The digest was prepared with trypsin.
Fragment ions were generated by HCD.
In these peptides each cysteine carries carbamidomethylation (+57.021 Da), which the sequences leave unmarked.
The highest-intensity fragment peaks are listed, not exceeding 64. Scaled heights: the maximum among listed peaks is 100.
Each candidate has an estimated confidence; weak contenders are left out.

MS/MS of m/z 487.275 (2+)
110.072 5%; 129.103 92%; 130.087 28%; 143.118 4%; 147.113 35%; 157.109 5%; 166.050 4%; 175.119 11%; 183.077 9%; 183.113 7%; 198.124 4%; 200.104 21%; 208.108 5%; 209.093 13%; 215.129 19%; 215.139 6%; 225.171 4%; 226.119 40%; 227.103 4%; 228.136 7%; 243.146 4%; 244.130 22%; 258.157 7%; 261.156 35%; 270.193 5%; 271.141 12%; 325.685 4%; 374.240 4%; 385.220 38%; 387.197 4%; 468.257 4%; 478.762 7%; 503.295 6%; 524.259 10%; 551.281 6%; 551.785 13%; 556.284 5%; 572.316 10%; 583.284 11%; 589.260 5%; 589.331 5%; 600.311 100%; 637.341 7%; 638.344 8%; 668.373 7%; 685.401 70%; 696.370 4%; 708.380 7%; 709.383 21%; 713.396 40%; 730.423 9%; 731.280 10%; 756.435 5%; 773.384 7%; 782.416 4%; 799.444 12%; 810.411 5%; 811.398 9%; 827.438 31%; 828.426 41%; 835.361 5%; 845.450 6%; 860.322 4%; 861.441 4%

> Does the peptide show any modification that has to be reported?
No modifications to list.

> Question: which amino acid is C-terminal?
Lysine, symbol K.

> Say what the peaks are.
147.113 = y1+ +K, 261.156 = y2+ +N, 374.240 = y3+ +L, 589.331 = y5+ +TN, 270.193 = b2+ +RI, 385.220 = b3+ +D, 600.311 = b5+ +TN, 713.396 = b6+ +L, 827.438 = b7+ +N, 129.103 = y1-H2O+, 130.087 = y1-NH3+, 243.146 = y2-H2O+, 244.130 = y2-NH3+, 468.257 = b4-H2O+, 583.284 = b5-NH3+, 696.370 = b6-NH3+, 810.411 = b7-NH3+, 572.316 = a5+, 685.401 = a6+, 799.444 = a7+, 478.762 = p-NH3++, 228.136 = int NL

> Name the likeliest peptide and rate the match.
RIDTNLNK
Probability correct: 99%
Runners-up: none

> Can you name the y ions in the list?
y1, y2, y3 and y5.